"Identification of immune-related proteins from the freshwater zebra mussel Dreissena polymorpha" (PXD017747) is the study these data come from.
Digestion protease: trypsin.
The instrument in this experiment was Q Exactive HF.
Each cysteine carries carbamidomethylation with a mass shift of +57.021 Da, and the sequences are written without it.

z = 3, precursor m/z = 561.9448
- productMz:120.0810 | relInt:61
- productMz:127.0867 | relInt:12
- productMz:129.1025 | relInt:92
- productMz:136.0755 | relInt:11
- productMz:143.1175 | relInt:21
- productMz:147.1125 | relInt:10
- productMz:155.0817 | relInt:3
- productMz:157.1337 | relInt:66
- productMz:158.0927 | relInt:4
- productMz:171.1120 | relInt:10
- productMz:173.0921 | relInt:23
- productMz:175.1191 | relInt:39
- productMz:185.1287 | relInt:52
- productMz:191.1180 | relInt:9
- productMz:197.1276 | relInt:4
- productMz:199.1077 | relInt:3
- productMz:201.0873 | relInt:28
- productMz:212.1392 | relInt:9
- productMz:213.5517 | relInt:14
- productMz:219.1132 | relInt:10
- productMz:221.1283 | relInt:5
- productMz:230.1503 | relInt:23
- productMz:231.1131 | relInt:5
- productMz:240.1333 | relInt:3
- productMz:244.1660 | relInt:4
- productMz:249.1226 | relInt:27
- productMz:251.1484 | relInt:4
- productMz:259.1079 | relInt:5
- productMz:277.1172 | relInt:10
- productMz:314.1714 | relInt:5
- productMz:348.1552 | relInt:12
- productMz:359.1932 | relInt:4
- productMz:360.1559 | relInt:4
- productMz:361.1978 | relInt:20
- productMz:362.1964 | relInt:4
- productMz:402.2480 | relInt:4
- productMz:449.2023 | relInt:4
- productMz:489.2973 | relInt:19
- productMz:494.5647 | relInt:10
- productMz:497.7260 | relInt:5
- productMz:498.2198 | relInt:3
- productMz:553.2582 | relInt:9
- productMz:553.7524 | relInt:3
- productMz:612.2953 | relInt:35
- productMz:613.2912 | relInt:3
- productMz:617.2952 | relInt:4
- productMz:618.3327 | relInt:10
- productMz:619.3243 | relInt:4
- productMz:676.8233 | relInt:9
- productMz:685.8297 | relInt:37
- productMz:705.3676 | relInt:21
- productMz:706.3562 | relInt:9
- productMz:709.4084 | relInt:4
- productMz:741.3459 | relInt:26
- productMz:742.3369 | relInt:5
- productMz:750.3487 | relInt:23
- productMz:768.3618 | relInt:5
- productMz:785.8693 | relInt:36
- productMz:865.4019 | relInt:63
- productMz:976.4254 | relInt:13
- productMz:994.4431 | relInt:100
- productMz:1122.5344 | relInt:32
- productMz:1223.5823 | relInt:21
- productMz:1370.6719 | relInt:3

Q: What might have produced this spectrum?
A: IAEFTKECSEKWR
Assignment confidence: 0.99
Also possible: -

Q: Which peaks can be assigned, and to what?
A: {"994.44": "y7", "157.13": "a2", "865.40": "y6", "120.08": "imm. F", "185.13": "b2", "175.12": "y1", "685.83": "y10²⁺", "785.87": "y12²⁺", "612.30": "y9²⁺", "1122.53": "y8", "201.09": "internal AE", "249.12": "internal FT", "741.35": "y11-H2O²⁺", "230.15": "internal TK", "173.09": "internal AE-CO", "750.35": "y11²⁺", "705.37": "y5", "1223.58": "y9", "361.20": "y2", "489.30": "y3", "976.43": "y7-H2O", "348.16": "internal AEF", "277.12": "internal EF", "618.33": "y4", "553.26": "y8-NH3²⁺", "212.14": "internal TK-H2O", "676.82": "y10-H2O²⁺", "221.13": "internal FT-CO", "314.17": "b3", "231.11": "internal FT-H2O", "497.73": "y7²⁺", "259.11": "internal EF-H2O", "359.19": "internal TKE", "449.20": "internal AEFT", "158.09": "y1-NH3"}

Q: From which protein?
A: HMG box domain-containing protein (DPMN_122294, A0A9D4JQ96), residues 49 to 61 (not unique: other genes encoding it, 1).

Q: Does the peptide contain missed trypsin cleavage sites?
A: Cleavage was missed after K6 and K11, for a total of 2.

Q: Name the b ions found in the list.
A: b2 and b3.

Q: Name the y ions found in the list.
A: y1, y2, y3, y4, y5, y6, y7, y8, y9, y10, y11 and y12.